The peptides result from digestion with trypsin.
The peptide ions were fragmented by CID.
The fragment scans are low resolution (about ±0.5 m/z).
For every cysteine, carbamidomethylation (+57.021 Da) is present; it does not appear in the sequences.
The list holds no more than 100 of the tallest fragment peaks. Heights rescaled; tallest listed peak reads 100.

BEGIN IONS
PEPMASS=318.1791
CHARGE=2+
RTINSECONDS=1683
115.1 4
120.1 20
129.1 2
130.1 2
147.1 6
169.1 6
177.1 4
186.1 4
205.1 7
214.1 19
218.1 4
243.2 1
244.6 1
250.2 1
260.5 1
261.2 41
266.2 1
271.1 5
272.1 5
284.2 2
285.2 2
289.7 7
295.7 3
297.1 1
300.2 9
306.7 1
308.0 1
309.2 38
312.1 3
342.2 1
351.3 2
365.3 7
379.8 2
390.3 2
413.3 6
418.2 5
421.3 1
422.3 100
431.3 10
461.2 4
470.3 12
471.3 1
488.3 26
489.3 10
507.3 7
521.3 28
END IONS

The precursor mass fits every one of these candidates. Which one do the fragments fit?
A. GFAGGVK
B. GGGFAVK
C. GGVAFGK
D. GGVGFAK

D, peptide GGVGFAK. Count of matched b and y ions: 6 for A, 7 for B, 10 for C and 12 for D.

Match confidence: high
Fragment annotation: 147.1 -> y1+, 218.1 -> y2+, 365.3 -> y3+, 422.3 -> y4+, 521.3 -> y5+, 261.2 -> y5++, 289.7 -> y6++, 115.1 -> b2+, 214.1 -> b3+, 271.1 -> b4+, 418.2 -> b5+, 489.3 -> b6+, 129.1 -> y1-H2O+, 130.1 -> y1-NH3+, 186.1 -> a3+, 461.2 -> a6+, 309.2 -> prec-H2O++, 120.1 -> imm. F